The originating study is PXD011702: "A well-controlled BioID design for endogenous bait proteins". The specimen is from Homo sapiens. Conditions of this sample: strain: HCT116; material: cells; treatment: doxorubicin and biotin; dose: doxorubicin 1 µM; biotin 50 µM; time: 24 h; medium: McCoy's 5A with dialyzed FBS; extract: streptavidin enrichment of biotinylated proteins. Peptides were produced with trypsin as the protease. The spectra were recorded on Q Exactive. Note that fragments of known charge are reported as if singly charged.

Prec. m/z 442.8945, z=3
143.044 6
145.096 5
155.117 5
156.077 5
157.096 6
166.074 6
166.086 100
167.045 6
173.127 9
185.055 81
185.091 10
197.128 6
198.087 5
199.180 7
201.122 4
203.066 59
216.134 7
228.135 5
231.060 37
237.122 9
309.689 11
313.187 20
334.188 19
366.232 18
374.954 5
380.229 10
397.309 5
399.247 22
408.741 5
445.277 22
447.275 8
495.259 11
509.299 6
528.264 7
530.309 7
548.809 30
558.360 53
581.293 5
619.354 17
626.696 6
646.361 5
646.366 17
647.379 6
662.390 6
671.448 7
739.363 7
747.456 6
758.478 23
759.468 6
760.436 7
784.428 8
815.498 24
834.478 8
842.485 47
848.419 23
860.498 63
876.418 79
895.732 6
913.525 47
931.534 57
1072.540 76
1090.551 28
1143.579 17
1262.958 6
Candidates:
1) DDPSKPVHLTAF | almost certain, 99%
Modifications: none
Chemical formula: C60H91N15O19
Error: +0.1 ppm
Matched intensity: 45%
Protein: Large ribosomal subunit protein uL3 (RPL3, P39023)
Protein positions: 35-46
Organism: Homo sapiens
Termini: one end was not made by the enzyme
Labelled peaks: y1 at 166.086, a2 at 203.066, b2 at 231.060, y2 at 237.122, PSK internal at 313.187, PVH internal at 334.188, b9(2+) at 495.259, y10(2+) at 548.809, b11(2+) at 581.293, PVHLTA internal at 619.354, PSKPVH internal at 646.366, b7 at 739.363, y7 at 784.428, a8 at 848.419, b8 at 876.418, b10-H2O at 1072.540, b10 at 1090.551, b11-H2O at 1143.579